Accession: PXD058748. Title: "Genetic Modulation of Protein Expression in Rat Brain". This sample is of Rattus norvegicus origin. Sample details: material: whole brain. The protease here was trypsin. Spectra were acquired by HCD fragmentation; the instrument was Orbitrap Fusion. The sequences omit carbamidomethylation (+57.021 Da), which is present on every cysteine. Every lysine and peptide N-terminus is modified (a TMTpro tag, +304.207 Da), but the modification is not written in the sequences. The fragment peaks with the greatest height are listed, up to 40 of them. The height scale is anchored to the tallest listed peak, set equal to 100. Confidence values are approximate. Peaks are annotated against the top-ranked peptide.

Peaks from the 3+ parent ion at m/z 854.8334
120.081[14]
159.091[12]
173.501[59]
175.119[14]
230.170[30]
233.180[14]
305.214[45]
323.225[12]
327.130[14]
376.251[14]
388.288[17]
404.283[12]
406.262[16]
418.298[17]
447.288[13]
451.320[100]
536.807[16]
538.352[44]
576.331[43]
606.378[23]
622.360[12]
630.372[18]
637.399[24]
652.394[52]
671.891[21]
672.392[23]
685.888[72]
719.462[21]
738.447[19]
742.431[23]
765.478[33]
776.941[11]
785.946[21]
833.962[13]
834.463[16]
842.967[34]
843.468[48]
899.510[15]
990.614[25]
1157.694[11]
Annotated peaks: 451.320 y1+ +K, 538.352 y2+ +S, 652.394 y3+ +N, 765.478 y4+ +L, 536.807 b7++, 685.888 b10++ +LGQ, 742.431 b11++ +L, 785.946 b12++ +S, 842.967 b13++ +N, 899.510 b14++ +L, 776.941 b12-H2O++, 833.962 b13-H2O++, 305.214 whole tag, 834.463 b13-H2O++ 13C, 843.468 b13++ 13C
Putative IDs:
1. RPTVEQGLGQLSNLLNSK (confidence 0.99)
Molecular formula: C99[13C]14H194N28[15N]4O34
Intensity explained: 52%
Bonds covered: 9 of 17
Protein's organism: Rattus norvegicus
Precursor neutral mass: 2561.478 Da